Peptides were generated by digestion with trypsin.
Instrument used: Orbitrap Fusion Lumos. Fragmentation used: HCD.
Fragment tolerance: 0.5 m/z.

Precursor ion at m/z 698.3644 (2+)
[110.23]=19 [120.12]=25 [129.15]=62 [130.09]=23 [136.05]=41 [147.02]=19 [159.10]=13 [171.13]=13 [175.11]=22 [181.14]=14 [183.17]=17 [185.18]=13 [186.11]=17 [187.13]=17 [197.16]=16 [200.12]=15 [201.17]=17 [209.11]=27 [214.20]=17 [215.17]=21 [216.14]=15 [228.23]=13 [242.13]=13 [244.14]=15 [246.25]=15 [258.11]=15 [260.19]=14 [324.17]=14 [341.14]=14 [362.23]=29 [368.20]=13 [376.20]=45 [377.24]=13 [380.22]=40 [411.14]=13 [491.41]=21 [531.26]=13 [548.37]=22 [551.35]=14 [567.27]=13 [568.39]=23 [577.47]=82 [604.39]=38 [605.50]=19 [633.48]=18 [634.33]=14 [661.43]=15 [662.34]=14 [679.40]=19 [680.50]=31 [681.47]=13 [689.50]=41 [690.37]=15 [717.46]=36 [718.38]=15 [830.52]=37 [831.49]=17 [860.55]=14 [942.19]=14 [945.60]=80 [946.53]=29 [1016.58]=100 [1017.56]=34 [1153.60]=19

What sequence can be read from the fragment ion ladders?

From precursor m/z 698.3644 and charge 2+, the neutral mass comes to 1394.714 Da.

Reading from the C-terminal end, the y series starts at water plus a proton (19.018):
y1 175.11: +156.09 = R
y3 376.20: +201.09 = a gap (could be N + S, in either order)
y4 491.41: +115.21 = D
y5 604.39: +112.98 = L/I
y6 717.46: +113.07 = L/I
y7 830.52: +113.06 = L/I
y8 945.60: +115.08 = D
y9 1016.58: +70.98 = A
y10 1153.60: +137.02 = H
Delta (MH+ - last y): 242.12 = a gap (could be E + L/I, or K/Q + N, in either order)

b ladder, starting at 1.007 for a proton, read from the N-terminus:
b? 380.22: +379.21 = an open gap
b? 679.40: +299.18 = a gap (could be L/I + W, in either order)

What the steps support is [gap 242.12]HADLLLD[gap 201.09]R; they leave the rest open. Any L could be I.

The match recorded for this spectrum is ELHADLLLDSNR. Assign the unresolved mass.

The gap of 242.12 is EL, calculated 242.127.
The gap of 201.09 is SN, calculated 201.075.
The whole peptide comes to 1394.715 Da, against 1394.714 measured.

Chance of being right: 99%
Ions assigned: 1016.58 y9, 577.47 y10^2+, 945.60 y8, 376.20 y3, 689.50 precursor-H2O^2+, 380.22 b3, 604.39 y5, 830.52 y7, 717.46 y6, 1017.56 y9 isotope, 946.53 y8 isotope, 362.23 b3-H2O, 175.11 y1, 548.37 b5-H2O, 215.17 a2, 491.41 y4, 605.50 y5 isotope, 110.23 imm. H, 1153.60 y10, 679.40 b6, 831.49 y7 isotope, 718.38 y6 isotope, 661.43 b6-H2O, 377.24 y3 isotope